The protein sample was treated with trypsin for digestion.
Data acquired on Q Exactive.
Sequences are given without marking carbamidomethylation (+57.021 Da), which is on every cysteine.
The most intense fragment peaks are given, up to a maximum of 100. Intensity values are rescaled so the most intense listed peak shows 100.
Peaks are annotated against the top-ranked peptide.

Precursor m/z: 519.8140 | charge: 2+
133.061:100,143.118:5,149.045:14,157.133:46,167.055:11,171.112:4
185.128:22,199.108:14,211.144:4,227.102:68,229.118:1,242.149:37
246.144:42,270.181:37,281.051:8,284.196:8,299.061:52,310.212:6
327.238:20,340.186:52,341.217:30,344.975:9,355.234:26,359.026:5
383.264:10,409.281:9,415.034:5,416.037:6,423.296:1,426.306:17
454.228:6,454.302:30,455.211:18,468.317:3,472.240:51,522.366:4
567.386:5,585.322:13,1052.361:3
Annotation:
133.061 → y1+ +N
246.144 → y2+ +L
472.240 → y4+ +PE
585.322 → y5+ +L
185.128 → b2+ +AI
242.149 → b3+ +G
355.234 → b4+ +L
454.302 → b5+ +V
567.386 → b6+ +L
229.118 → y2-NH3+
454.228 → y4-H2O+
455.211 → y4-NH3+
157.133 → a2+
327.238 → a4+
426.306 → a5+
143.118 → internal IG-CO
171.112 → internal IG
199.108 → internal PE-CO
211.144 → internal LP
227.102 → internal PE
270.181 → internal GLV
284.196 → internal IGL
310.212 → internal VLP
340.186 → internal LPE
383.264 → internal IGLV
423.296 → internal LVLP
Leading candidate: AIGLVLPELN, confident
Molecular formula: C48H83N11O14
Calculated mass: 1037.6121 Da
Mass error: +1.3 ppm
Matched intensity: 80%
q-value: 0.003
Peptide ends: one end was not made by the enzyme
Order not shown by the fragments: A1-I2, P7-E8